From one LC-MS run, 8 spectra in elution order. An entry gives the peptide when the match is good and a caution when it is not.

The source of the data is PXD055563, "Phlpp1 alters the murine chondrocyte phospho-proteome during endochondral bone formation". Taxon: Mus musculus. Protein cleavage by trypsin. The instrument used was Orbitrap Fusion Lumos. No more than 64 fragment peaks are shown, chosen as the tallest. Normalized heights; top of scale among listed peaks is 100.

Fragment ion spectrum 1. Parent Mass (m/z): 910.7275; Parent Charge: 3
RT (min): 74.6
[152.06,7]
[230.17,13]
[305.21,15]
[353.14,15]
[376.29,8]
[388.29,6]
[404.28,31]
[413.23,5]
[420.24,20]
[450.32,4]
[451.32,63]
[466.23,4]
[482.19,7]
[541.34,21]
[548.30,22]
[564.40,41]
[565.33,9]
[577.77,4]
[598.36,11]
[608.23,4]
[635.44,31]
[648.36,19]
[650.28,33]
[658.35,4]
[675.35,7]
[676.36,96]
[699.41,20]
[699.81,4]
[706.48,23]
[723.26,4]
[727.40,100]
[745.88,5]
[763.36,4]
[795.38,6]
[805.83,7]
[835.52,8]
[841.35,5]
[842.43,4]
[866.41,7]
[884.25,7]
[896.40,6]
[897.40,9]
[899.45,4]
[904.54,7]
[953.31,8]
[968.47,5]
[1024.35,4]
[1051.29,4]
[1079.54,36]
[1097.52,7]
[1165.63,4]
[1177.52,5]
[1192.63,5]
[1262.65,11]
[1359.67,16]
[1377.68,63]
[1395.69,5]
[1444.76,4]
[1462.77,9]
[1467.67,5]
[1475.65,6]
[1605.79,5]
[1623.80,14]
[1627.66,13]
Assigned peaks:
m/z 451.32: y1
m/z 564.40: y2
m/z 635.44: y3
m/z 706.48: y4
m/z 835.52: y5
m/z 420.24: b1
m/z 548.30: b2
m/z 676.36: b3
m/z 658.35: b3-H2O
m/z 842.43: b5-H3PO4
m/z 899.45: b6-H3PO4
m/z 648.36: a3
m/z 305.21: intact tag
Leading candidate: [TMTpro]-DQQPS[Phospho]GS[Phospho]EGEDDDAEAALK[TMTpro]
ID confidence: 0.99
Chemical formula: C93[13C]14H172N24[15N]4O50P2

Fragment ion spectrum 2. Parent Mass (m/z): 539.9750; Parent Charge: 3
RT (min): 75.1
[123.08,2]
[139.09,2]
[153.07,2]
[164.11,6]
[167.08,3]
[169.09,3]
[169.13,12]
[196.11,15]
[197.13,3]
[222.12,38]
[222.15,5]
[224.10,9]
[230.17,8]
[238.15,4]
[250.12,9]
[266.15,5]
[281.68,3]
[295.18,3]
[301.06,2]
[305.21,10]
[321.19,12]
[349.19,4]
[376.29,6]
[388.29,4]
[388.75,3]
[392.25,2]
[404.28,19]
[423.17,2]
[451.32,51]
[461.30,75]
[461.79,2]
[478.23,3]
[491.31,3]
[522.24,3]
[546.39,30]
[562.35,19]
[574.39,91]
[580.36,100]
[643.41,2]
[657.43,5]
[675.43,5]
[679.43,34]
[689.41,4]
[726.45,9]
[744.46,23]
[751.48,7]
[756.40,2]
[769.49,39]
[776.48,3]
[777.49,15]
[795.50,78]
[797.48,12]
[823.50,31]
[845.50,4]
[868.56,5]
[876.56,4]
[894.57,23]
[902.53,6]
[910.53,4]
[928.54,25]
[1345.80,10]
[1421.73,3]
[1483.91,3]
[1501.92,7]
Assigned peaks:
m/z 451.32: y1
m/z 580.36: y2
m/z 679.43: y3
m/z 776.48: y4
m/z 388.75: y4²⁺
m/z 404.28: b1
m/z 461.30: b2
m/z 574.39: b3
m/z 675.43: b4
m/z 562.35: y2-H2O
m/z 281.68: y2-H2O²⁺
m/z 845.50: y5-H3PO4
m/z 657.43: b4-H2O
m/z 744.46: b5-H3PO4
m/z 376.29: a1
m/z 546.39: a3
m/z 169.13: int PV-CO
m/z 197.13: int PV
m/z 305.21: intact tag
Leading candidate: [TMTpro]-VGITS[Phospho]PVEK[TMTpro]
ID confidence: 0.99
Chemical formula: C57[13C]14H123N12[15N]4O23P

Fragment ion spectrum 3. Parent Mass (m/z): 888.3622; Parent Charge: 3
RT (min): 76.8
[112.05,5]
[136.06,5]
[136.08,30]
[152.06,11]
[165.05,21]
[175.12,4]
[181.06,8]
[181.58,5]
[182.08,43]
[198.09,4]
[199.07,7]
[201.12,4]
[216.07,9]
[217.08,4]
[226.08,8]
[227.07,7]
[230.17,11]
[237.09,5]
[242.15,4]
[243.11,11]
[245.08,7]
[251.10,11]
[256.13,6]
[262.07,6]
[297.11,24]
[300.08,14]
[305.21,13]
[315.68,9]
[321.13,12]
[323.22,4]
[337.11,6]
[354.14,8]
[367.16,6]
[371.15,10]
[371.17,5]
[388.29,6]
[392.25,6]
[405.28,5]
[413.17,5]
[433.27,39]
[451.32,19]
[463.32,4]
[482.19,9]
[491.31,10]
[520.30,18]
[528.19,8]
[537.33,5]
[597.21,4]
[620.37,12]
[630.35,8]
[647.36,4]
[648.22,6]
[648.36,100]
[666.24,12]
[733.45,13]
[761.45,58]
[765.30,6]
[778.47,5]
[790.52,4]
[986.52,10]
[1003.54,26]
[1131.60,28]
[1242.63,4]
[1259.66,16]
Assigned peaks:
m/z 182.08: y1
m/z 297.11: y2
m/z 433.27: b1
m/z 520.30: b2
m/z 648.36: b3
m/z 761.45: b4
m/z 1003.54: b6
m/z 1131.60: b7
m/z 1259.66: b8
m/z 630.35: b3-H2O
m/z 986.52: b6-NH3
m/z 1242.63: b8-NH3
m/z 405.28: a1
m/z 620.37: a3
m/z 733.45: a4
m/z 217.08: int ED-CO
m/z 227.07: int ED-H2O
m/z 242.15: int QI
m/z 243.11: int QN
m/z 245.08: int ED
m/z 371.17: int QNQ
m/z 136.08: imm Y
m/z 305.21: intact tag
Leading candidate: [TMTpro]-QSQIQNQQSS[Phospho]DLDS[Phospho]DVEDY
ID confidence: 0.40
Alternatives: [TMTpro]-QSQIQNQQS[Phospho]S[Phospho]DLDSDVEDY, 0.35; [TMTpro]-QSQIQNQQS[Phospho]SDLDS[Phospho]DVEDY, 0.20
The site of the modification is ambiguous.

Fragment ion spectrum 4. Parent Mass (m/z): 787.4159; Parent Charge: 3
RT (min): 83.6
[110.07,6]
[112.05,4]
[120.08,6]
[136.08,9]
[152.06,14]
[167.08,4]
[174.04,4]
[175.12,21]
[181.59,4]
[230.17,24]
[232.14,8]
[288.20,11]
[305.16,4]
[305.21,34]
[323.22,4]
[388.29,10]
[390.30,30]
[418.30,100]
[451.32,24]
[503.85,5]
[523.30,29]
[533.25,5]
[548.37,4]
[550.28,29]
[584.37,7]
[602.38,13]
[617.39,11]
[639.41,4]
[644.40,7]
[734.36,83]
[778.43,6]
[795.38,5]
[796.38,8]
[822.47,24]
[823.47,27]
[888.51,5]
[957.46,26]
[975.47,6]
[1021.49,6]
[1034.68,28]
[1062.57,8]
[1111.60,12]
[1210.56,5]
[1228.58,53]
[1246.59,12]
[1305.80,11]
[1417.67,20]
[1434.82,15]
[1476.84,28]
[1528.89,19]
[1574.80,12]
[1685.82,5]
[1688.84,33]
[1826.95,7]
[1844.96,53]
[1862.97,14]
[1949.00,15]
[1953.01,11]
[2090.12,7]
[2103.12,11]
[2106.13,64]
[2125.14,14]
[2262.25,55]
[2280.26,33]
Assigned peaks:
m/z 175.12: y1
m/z 550.28: y4
m/z 734.36: y6
m/z 975.47: y9
m/z 418.30: b1
m/z 602.38: b3
m/z 1034.68: b4
m/z 305.16: y2-NH3
m/z 533.25: y4-NH3
m/z 957.46: y9-H2O
m/z 1228.58: y12-H3PO4
m/z 1844.96: y15-H3PO4
m/z 584.37: b3-H2O
m/z 644.40: b7-H3PO4²⁺
m/z 1528.89: b10-H3PO4
m/z 390.30: a1
m/z 617.39: int PSK[TMTpro]
m/z 120.08: imm F
m/z 305.21: intact tag
Leading candidate: [TMTpro]-LPSK[TMTpro]PSS[Phospho]PGSPSPMFR
ID confidence: 0.55
Alternatives: [TMTpro]-LPSK[TMTpro]PSSPGS[Phospho]PSPMFR, 0.25; [TMTpro]-LPSK[TMTpro]PS[Phospho]SPGSPSPMFR, 0.05
The site of the modification is ambiguous.

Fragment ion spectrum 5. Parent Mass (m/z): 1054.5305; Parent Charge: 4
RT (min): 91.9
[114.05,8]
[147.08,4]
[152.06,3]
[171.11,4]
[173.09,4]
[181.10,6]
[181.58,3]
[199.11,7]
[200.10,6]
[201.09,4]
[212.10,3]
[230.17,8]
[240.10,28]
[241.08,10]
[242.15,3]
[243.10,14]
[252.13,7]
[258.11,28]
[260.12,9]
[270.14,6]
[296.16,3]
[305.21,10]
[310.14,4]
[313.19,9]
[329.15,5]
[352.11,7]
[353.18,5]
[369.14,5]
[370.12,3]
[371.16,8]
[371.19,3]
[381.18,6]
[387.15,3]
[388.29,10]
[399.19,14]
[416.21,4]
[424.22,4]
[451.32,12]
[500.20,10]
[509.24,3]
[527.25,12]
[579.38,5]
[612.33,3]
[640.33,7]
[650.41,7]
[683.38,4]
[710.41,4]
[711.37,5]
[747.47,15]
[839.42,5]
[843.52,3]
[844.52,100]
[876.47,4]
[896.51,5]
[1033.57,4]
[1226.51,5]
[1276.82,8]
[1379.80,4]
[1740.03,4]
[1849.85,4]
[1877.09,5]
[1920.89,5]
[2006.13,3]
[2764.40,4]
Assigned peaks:
m/z 451.32: y1
m/z 579.38: y2
m/z 650.41: y3
m/z 747.47: y4
m/z 844.52: y5
m/z 1276.82: y6
m/z 1740.03: y10
m/z 1877.09: y11
m/z 2006.13: y12
m/z 2764.40: y19
m/z 114.05: b1
m/z 243.10: b2
m/z 371.16: b3
m/z 500.20: b4
m/z 252.13: int PTA-H2O
m/z 270.14: int PTA
m/z 313.19: int QLA
m/z 329.15: int AEQ
m/z 353.18: int EQL-H2O
m/z 369.14: int EQE-H2O
m/z 371.19: int EQL
m/z 387.15: int EQE
m/z 399.19: int EPTA
m/z 527.25: int PTAEQ
m/z 640.33: int PTAEQL
m/z 710.41: int NYK[TMTpro]
m/z 305.21: intact tag
Leading candidate: [Acetyl]-AEQEPTAEQLAQIAAENEEDEHSVNYK[TMTpro]PPAQK[TMTpro]
ID confidence: 0.90
Chemical formula: C169[13C]14H286N44[15N]4O65

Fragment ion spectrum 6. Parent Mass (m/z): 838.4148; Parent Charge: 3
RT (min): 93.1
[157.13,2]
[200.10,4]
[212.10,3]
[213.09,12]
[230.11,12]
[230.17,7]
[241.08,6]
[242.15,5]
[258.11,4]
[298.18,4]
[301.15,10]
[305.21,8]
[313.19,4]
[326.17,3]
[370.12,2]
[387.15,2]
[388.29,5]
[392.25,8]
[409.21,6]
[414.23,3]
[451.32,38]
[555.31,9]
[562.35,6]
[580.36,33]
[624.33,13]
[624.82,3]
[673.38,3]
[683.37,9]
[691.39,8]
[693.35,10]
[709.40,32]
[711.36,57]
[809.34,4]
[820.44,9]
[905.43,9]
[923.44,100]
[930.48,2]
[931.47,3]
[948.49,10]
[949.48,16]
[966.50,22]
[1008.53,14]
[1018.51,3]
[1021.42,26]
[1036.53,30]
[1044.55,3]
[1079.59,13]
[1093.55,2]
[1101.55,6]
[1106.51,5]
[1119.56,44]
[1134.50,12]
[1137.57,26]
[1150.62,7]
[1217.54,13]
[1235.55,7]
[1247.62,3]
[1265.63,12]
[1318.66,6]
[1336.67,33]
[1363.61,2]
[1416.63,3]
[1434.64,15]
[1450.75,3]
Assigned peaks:
m/z 451.32: y1
m/z 580.36: y2
m/z 709.40: y3
m/z 966.50: y5
m/z 1079.59: y6
m/z 1150.62: y7
m/z 392.25: b1
m/z 555.31: b2
m/z 809.34: b4
m/z 1021.42: b6
m/z 1134.50: b7
m/z 1235.55: b8
m/z 1363.61: b9
m/z 1434.64: b10
m/z 562.35: y2-H2O
m/z 691.39: y3-H2O
m/z 820.44: y4-H2O
m/z 948.49: y5-H2O
m/z 949.48: y5-NH3
m/z 624.33: b3-H3PO4
m/z 711.36: b4-H3PO4
m/z 923.44: b6-H3PO4
m/z 1036.53: b7-H3PO4
m/z 1137.57: b8-H3PO4
m/z 1217.54: b8-H2O
m/z 1265.63: b9-H3PO4
m/z 1336.67: b10-H3PO4
m/z 1416.63: b10-H2O
m/z 1106.51: a7
m/z 200.10: int QA
m/z 212.10: int TQ-H2O
m/z 213.09: int PD
m/z 230.11: int TQ
m/z 242.15: int LQ
m/z 258.11: int QE
m/z 301.15: int TQA
m/z 313.19: int QAL
m/z 326.17: int PDI
m/z 387.15: int QEE
m/z 414.23: int ITQA
m/z 305.21: intact tag
Leading candidate: [TMTpro]-SYS[Phospho]SPDITQALQEEEK[TMTpro]
ID confidence: 0.55
Alternatives: [TMTpro]-SYSS[Phospho]PDITQALQEEEK[TMTpro], 0.45
The site of the modification is ambiguous.

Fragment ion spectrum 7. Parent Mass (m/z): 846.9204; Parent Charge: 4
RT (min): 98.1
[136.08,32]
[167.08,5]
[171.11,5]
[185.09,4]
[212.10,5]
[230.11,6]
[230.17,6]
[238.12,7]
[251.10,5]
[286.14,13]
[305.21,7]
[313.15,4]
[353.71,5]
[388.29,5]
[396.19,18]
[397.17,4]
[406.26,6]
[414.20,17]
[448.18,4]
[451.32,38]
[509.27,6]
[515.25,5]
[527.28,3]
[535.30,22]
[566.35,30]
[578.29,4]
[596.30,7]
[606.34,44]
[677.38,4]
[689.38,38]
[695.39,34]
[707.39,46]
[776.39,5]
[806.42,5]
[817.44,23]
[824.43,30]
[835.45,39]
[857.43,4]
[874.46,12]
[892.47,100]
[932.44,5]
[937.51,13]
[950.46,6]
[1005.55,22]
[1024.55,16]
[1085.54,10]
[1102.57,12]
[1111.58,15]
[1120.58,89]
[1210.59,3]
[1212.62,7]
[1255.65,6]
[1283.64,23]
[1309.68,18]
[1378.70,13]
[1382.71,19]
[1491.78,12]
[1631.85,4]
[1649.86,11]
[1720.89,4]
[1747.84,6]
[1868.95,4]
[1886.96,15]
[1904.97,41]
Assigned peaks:
m/z 451.32: y1
m/z 566.35: y2
m/z 695.39: y3
m/z 824.43: y4
m/z 937.51: y5
m/z 1024.55: y6
m/z 1111.58: y7
m/z 1212.62: y8
m/z 1309.68: y9
m/z 1747.84: y13
m/z 406.26: b1
m/z 535.30: b2
m/z 606.34: b3
m/z 707.39: b4
m/z 835.45: b5
m/z 892.47: b6
m/z 1005.55: b7
m/z 1120.58: b8
m/z 1283.64: b9
m/z 1382.71: b10
m/z 677.38: y3-H2O
m/z 806.42: y4-H2O
m/z 1378.70: y10-H3PO4
m/z 1491.78: y11-H3PO4
m/z 1649.86: y13-H3PO4
m/z 1720.89: y14-H3PO4
m/z 1904.97: y16-H3PO4
m/z 689.38: b4-H2O
m/z 817.44: b5-H2O
m/z 874.46: b6-H2O
m/z 1102.57: b8-H2O
m/z 1255.65: a9
m/z 167.08: int PS-H2O
m/z 171.11: int GL
m/z 185.09: int PS
m/z 212.10: int TQ-H2O
m/z 230.11: int TQ
m/z 286.14: int GLD
m/z 313.15: int PSAG
m/z 414.20: int QGLD
m/z 527.28: int PSAGTI
m/z 136.08: imm Y
m/z 305.21: intact tag
Leading candidate: [TMTpro]-TEATQGLDYVPSAGTIS[Phospho]PTSSLEEDK[TMTpro]
ID confidence: 0.98
Chemical formula: C130[13C]14H233N30[15N]4O56P

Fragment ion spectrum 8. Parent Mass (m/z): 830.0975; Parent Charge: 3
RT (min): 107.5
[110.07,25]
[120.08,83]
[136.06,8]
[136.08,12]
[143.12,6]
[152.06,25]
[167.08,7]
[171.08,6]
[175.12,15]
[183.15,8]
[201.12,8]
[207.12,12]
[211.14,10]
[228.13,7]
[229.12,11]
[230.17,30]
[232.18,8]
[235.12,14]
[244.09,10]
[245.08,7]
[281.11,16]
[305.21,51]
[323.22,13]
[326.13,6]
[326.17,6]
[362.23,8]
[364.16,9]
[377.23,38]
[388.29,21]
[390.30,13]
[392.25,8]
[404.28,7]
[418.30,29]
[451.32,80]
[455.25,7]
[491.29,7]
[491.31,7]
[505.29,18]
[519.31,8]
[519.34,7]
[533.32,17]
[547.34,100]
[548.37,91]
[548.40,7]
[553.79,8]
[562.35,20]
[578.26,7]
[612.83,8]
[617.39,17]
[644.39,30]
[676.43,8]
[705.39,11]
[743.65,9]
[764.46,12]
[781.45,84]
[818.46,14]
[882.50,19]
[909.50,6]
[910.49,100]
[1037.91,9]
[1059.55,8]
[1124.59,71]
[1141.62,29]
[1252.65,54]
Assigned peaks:
m/z 451.32: y1
m/z 548.37: y2
m/z 418.30: b1
m/z 547.34: b2
m/z 644.39: b3
m/z 781.45: b4
m/z 910.49: b5
m/z 505.29: b6²⁺
m/z 1124.59: b7
m/z 1252.65: b8
m/z 617.39: y3-H3PO4
m/z 764.46: y4-H3PO4
m/z 553.79: b7-H2O²⁺
m/z 390.30: a1
m/z 519.34: a2
m/z 882.50: a5
m/z 201.12: int EV-CO
m/z 207.12: int PH-CO
m/z 228.13: int LN
m/z 229.12: int EV
m/z 235.12: int PH
m/z 244.09: int DQ
m/z 364.16: int EPH
m/z 578.26: int PHEVD
m/z 110.07: imm H
m/z 120.08: imm F
m/z 305.21: intact tag
Leading candidate: [TMTpro]-LEPHEVDQFLNFS[Phospho]PK[TMTpro]
ID confidence: 0.99
Chemical formula: C99[13C]14H173N22[15N]4O34P